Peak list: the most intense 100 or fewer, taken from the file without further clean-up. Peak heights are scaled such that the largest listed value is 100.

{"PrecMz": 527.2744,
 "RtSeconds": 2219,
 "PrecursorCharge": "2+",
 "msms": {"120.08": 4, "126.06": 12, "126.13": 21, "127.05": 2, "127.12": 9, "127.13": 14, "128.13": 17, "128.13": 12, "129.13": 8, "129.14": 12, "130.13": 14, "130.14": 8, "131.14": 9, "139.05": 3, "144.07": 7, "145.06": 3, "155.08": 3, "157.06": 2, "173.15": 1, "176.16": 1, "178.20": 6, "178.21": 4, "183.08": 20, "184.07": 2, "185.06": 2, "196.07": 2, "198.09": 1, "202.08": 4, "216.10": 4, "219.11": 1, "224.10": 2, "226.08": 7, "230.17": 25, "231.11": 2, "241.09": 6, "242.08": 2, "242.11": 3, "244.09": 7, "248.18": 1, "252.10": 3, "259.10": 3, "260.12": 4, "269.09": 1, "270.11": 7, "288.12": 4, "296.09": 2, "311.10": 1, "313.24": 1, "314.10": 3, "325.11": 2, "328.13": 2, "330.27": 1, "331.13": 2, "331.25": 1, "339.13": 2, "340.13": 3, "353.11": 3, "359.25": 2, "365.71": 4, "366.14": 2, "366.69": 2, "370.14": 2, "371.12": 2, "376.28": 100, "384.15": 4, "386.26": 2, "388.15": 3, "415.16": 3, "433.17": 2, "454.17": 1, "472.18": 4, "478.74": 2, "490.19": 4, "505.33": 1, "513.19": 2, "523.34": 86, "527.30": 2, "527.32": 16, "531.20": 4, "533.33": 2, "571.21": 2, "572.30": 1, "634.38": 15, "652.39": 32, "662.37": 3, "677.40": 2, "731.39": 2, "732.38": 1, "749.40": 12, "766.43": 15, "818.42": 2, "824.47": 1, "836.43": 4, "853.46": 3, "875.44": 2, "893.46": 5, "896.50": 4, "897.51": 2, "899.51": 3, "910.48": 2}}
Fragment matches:
- y1, 376.28
- y2, 523.34
- y3, 652.39
- y4, 766.43
- y5, 853.46
- y6, 910.48
- b1, 144.07
- b3, 288.12
- b5, 531.20
- y1-NH3, 359.25
- y2-H2O, 505.33
- y3-H2O, 634.38
- y4-NH3, 749.40
- y5-NH3, 836.43
- y6-NH3, 893.46
- b2-H2O, 183.08
- b3-H2O, 270.11
- b4-H2O, 384.15
- b5-H2O, 513.19
- a3, 260.12
- GS-H2O internal, 127.05
- GS internal, 145.06
- SN-H2O internal, 184.07
- SN internal, 202.08
- NE-CO internal, 216.10
- NE-H2O internal, 226.08
- GSN-H2O internal, 241.09
- NE internal, 244.09
- GSN internal, 259.10
- SNE internal, 331.13
- GSNE internal, 388.15
- imm(F), 120.08
- intact tag, 230.17
- reporter ion, 126.13
- reporter ion, 127.12
- reporter ion, 127.13
- reporter ion, 128.13
- reporter ion, 128.13
- reporter ion, 129.13
- reporter ion, 129.14
- reporter ion, 130.13
- reporter ion, 130.14
- reporter ion, 131.14
Top hit: (+42.01)-TGSNEFK(+229.16)
Confidence: very strong
Mods: acetylation on the N-terminus and a TMT 6/10/11-plex tag on K7; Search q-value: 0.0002; Protein match: Mitotic checkpoint protein BUB3 (Bub3, Q9WVA3); Measured neutral mass: 1052.534 Da; Order not fixed by the main ion series: none

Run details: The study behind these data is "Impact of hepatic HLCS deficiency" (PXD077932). Organism of origin: Mus musculus. Recorded for this sample: run type: fraction series; material: liver; genotype: Hlcs floxed; time: 24 h fasted; tmt mix: eGFP-injected control and iCre-injected Hlcs liver knockout; fraction: 6. Enzymatic digestion was performed using trypsin. Note that the data were acquired on Orbitrap Fusion Lumos with HCD fragmentation.